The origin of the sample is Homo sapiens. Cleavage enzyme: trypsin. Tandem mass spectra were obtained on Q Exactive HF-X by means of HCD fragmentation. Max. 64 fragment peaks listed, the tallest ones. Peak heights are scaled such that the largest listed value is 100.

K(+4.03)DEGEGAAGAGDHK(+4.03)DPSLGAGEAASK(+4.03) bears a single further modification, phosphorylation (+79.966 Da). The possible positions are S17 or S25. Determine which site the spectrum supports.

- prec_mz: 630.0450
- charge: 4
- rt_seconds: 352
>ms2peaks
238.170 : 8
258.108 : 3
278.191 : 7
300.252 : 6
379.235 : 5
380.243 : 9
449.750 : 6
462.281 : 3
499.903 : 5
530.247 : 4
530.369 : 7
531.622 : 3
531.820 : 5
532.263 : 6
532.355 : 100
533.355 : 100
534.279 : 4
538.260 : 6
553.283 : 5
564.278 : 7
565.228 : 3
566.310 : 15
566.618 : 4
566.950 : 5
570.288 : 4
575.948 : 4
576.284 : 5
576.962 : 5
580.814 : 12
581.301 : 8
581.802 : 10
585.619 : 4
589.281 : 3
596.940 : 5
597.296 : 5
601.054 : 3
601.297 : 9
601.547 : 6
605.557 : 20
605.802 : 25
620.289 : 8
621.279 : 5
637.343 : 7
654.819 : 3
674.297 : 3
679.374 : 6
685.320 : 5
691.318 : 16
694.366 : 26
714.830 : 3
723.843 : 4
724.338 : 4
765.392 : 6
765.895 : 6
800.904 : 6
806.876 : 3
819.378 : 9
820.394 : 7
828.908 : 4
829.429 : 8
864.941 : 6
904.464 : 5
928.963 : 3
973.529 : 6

The site turns out to be S17: K(+4.03)DEGEGAAGAGDHK(+4.03)DPS(+79.97)LGAGEAASK(+4.03). The site that agrees with y4+ at 380.243, y6+ at 566.310 and y8+ at 694.366 is S17 and not S25.

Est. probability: 99%
Peak labels: y2+ at 238.170, internal EGA at 258.108, y4+ at 380.243, y6+ at 566.310, precursor-H3PO4++++ at 605.557, precursor-H3PO4++++ 13C at 605.802, b6+ at 620.289, y7+ at 637.343, b7-NH3+ at 674.297, y14-H3PO4++ at 679.374, b7+ at 691.318, y8+ at 694.366, b15-H2O++ at 714.830, b15++ at 723.843, b15++ 13C at 724.338, y16-H3PO4++ at 765.392, y16-H3PO4++ 13C at 765.895, y17-H3PO4++ at 800.904, b17-H3PO4++ at 806.876, b9+ at 819.378, y18-H3PO4++ at 829.429, y19-H3PO4++ at 864.941, y21-H3PO4++ at 928.963, y11-H3PO4+ at 973.529